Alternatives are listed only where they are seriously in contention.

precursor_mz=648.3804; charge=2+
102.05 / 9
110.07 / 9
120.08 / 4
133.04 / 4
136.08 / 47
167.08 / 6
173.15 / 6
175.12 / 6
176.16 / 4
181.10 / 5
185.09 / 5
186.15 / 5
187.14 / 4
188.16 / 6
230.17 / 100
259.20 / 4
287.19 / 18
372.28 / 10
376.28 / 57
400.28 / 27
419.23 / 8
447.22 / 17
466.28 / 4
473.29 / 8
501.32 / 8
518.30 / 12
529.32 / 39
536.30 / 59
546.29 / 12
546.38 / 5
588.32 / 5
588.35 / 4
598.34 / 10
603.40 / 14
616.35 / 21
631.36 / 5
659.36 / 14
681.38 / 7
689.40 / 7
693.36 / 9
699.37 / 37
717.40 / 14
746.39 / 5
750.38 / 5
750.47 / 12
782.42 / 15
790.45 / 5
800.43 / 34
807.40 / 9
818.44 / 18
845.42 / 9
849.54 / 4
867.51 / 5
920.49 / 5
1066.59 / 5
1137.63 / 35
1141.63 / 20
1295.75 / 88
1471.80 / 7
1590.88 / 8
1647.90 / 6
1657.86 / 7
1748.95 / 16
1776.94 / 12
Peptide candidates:
- [TMT6plex]-GC[Carbamidomethyl]VFGGLK[TMT6plex] | high, 99%
PTMs: a TMT 6/10/11-plex tag on the N-terminus, carbamidomethylation on C2 and a TMT 6/10/11-plex tag on K8
Formula: C53[13C]8H100N12[15N]2O14S
Calculated monoisotopic mass: 1294.7473 Da
Error: -0.8 ppm
Taxon: Homo sapiens
Order not shown by the fragments: none
What each peak is: immonium F at 120.08; immonium C(cam) at 133.04; cleaved tag at 230.17; a1 at 259.20; b1 at 287.19; y1 at 376.28; a2 at 419.23; b2 at 447.22; a3 at 518.30; b3 at 546.29; y3 at 546.38; y4 at 603.40; b4 at 693.36; b5 at 750.38; y5 at 750.47; b6 at 807.40; y6 at 849.54; b7 at 920.49; precursor at 1295.75

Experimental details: The biological source of the sample is Homo sapiens. Conditions of this sample: material: esophageal biopsy; multiplexed: Barrett's esophagus, paired adjacent normal and non-Barrett's control biopsies. Digest: trypsin. The data come from Q Exactive HF-X. Peaks come from MaxQuant's processed lists, in which most multiply charged fragments are given as 1+.